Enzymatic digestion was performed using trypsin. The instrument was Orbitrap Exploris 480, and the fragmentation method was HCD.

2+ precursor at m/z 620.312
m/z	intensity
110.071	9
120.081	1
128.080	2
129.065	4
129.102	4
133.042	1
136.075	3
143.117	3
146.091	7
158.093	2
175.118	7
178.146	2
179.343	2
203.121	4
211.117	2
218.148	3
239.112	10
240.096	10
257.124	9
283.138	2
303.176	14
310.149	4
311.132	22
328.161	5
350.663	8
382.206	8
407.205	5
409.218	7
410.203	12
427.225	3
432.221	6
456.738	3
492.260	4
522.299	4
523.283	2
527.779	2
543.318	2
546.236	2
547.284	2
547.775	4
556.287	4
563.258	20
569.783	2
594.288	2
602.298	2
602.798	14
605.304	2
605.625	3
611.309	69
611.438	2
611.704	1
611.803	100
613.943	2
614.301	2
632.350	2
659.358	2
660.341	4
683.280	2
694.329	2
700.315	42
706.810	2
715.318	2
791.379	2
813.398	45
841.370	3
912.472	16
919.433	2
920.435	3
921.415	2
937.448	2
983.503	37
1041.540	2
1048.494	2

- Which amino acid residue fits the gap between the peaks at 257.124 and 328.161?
  The gap comes to 71.037. The residue that fits is alanine (A), residue mass 71.037.

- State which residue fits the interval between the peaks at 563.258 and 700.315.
  The match is histidine (H): gap 137.057, residue mass 137.059.

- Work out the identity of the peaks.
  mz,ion
611.803,prec-NH3++
611.309,prec-H2O++
813.398,y6
700.315,y5
983.503,y8
311.132,b3-NH3
563.258,y4
912.472,y7
303.176,y2
410.203,b4-NH3
240.096,b2-NH3
239.112,b2-H2O
257.124,b2
110.071,immonium H
350.663,y5++
175.118,y1
409.218,b4-H2O
432.221,y3
407.205,y6++
328.161,b3
556.287,y9++
660.341,b6-NH3
547.775,y9-NH3++
522.299,b5-H2O
310.149,b3-H2O
492.260,y8++
920.435,b8-NH3
427.225,b4
456.738,y7++
523.283,b5-NH3
791.379,b7-NH3
659.358,b6-H2O
937.448,b8
1048.494,b9-NH3
919.433,b8-H2O
547.284,y9-H2O++
546.236,y4-NH3
158.093,y1-NH3
683.280,y5-NH3

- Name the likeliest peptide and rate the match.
  QQAVLHMEQR (confidence 99%)